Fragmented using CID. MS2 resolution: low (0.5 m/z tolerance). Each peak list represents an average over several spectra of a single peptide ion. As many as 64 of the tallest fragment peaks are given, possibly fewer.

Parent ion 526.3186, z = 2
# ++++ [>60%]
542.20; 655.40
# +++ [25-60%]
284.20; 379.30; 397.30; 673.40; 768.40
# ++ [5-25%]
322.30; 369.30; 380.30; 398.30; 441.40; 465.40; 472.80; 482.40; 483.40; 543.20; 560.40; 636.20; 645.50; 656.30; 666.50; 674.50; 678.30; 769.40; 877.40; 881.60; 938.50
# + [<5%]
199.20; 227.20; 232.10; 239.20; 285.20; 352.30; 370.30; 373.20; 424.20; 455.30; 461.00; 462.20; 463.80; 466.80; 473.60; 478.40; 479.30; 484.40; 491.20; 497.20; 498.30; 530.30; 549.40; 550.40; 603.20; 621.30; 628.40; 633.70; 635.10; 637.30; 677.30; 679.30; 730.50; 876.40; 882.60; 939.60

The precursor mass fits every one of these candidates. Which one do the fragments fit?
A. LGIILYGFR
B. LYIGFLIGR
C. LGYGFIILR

Choice A (LGIILYGFR). The number of matched b and y ions is 13 for A, 3 for B and 4 for C.

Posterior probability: 99%
Peaks accounted for: 284.20: b3+, 322.30: y2+, 369.30: a4+, 379.30: y3+, 380.30: y3+ 13C, 397.30: b4+, 398.30: b4+ 13C, 441.40: y7++, 482.40: a5+, 542.20: y4+, 543.20: y4+ 13C, 655.40: y5+, 656.30: y5+ 13C, 673.40: b6+, 674.50: b6+ 13C, 730.50: b7+, 768.40: y6+, 769.40: y6+ 13C, 881.60: y7+, 882.60: y7+ 13C, 938.50: y8+, 939.60: y8+ 13C